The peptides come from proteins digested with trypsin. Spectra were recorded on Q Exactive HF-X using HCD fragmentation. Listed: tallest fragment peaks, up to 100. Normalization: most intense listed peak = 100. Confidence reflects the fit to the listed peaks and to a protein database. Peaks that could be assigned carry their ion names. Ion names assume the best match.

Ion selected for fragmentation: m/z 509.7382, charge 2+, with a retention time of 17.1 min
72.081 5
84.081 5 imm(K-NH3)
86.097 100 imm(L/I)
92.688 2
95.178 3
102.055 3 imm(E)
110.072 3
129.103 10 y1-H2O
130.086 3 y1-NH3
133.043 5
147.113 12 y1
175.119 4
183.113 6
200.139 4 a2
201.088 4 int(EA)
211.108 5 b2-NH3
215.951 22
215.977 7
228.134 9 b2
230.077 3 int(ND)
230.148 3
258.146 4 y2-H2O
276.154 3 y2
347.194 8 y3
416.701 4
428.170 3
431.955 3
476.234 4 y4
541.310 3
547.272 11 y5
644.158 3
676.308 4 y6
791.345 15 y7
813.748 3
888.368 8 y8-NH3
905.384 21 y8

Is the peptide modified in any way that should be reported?
No, there is none to report.

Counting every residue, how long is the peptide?
9 amino acid residues.

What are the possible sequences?
INDEAEAEK
Reliability: confident, 99%

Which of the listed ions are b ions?
b2.

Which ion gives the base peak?
For m/z 86.097, the assignment is imm(L/I): the immonium ion of leucine or isoleucine.